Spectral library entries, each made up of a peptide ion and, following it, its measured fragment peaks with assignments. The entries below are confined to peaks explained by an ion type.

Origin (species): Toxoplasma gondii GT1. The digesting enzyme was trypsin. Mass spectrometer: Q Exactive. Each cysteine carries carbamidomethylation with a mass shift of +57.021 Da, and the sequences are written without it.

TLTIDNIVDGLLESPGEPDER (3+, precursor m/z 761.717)
175.118	15	y1
187.144	33	a2
199.180	7	int LL-CO
215.102	4	int VD
215.139	23	b2
227.174	6	int LL
243.133	13	int LE
284.122	11	int PGE
298.176	7	b3-H2O
304.161	56	y2
316.185	5	b3
330.165	6	int TID
343.159	8	int IDN
400.181	29	y7 2+
443.698	6	y8 2+
444.204	6	int TIDN
499.213	6	y4-NH3
516.239	45	y4
641.316	4	b6-NH3
645.275	6	y5
658.332	4	b6
702.302	19	y6
753.407	10	b7-H2O
771.420	13	b7
799.355	100	y7
852.467	4	b8-H2O
886.388	59	y8
997.423	12	y9-H2O
1015.431	43	y9
1024.521	13	b10-H2O
1042.537	17	b10
1128.514	17	y10
1137.603	9	b11-H2O
1138.602	9	b11-NH3
1155.609	9	b11
1413.630	5	y13
Reliability: 99%

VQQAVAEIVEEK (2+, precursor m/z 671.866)
101.071	17	Q immonium
102.055	6	E immonium
129.102	31	y1-H2O
130.086	4	y1-NH3
147.113	15	y1
171.112	5	int AV
200.103	11	int QA
200.139	11	a2
211.108	38	b2-NH3
228.135	100	b2
257.125	9	int QQ
258.144	13	y2-H2O
276.156	17	y2
282.144	6	int VAE-H2O
299.172	17	int QAV
300.155	5	int VAE
314.171	6	int AEI
339.165	6	b3-NH3
342.205	5	int EIV
356.192	18	b3
387.188	13	y3-H2O
405.197	14	y3
409.222	6	y7 2+
410.202	10	b4-NH3
413.239	12	int VAEI
427.230	18	b4
504.268	30	y4
549.296	23	y10-H2O 2+
613.325	25	y11-H2O 2+
617.348	29	y5
746.394	29	y6
817.429	96	y7
822.428	7	b8-NH3
916.498	53	y8
987.537	75	y9
1098.567	34	y10-NH3
1115.592	60	y10
1226.619	10	y11-NH3
Reliability: 99%

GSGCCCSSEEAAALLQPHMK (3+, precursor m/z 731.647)
256.165	8	int AAL
278.153	10	y2
327.202	7	int AAAL
362.112	8	b4
366.160	6	int PHM
377.210	4	y6 2+
415.213	21	y3
494.253	6	y4-H2O
512.265	100	y4
522.142	5	b5
623.296	29	y5-NH3
640.320	12	y5
682.170	7	b6
753.407	51	y6
866.491	40	y7
937.530	38	y8
967.258	4	b9-H2O
985.282	12	b9
1008.573	26	y9
1079.616	12	y10
1096.310	4	b10-H2O
1114.317	15	b10
1185.356	7	b11
1208.629	8	y11
1256.394	5	b12
1327.440	7	b13
Reliability: 99%